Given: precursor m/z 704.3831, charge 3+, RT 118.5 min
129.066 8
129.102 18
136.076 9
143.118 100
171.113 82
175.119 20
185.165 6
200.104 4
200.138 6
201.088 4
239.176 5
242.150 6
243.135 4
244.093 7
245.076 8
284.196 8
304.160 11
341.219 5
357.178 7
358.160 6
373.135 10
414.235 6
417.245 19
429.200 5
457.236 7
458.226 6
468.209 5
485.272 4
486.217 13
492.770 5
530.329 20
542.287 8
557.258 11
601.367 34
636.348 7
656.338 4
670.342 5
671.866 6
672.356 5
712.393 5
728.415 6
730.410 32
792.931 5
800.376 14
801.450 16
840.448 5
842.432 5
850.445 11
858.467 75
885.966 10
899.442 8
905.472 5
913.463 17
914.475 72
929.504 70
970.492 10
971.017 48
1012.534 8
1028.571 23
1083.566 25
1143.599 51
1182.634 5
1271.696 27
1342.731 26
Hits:
* AVIGADELAKDVAGAEALLER, 99%
Chemical formula: C91H155N25O32
Observed mass: 2110.127 Da
Residues whose order the peaks leave open: A1-V2
Annotation: internal GA = 129.07 | a2 = 143.12 | b2 = 171.11 | y1 = 175.12 | internal AGA = 200.10 | internal AK = 200.14 | internal AE = 201.09 | internal IGA = 242.15 | internal EL = 243.14 | internal GAD = 244.09 | internal DE = 245.08 | b3 = 284.20 | y2 = 304.16 | b4 = 341.22 | internal IGAD = 357.18 | internal DEL = 358.16 | internal GADE = 373.14 | internal AKDV = 414.24 | y3 = 417.25 | internal ADEL = 429.20 | y4 = 530.33 | b11++ = 542.29 | y5 = 601.37 | y12++ = 636.35 | y13++ = 671.87 | y6-H2O = 712.39 | y14++ = 728.42 | y6 = 730.41 | y15++ = 792.93 | y7 = 801.45 | b9 = 840.45 | y16++ = 850.45 | y8 = 858.47 | y17++ = 885.97 | y18-H2O++ = 905.47 | y18++ = 914.48 | y9 = 929.50 | y19++ = 971.02 | y10 = 1028.57 | b11 = 1083.57 | y11 = 1143.60 | b12 = 1182.63 | y12 = 1271.70 | y13 = 1342.73

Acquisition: Digestion was done with trypsin. Which instrument? Q Exactive HF.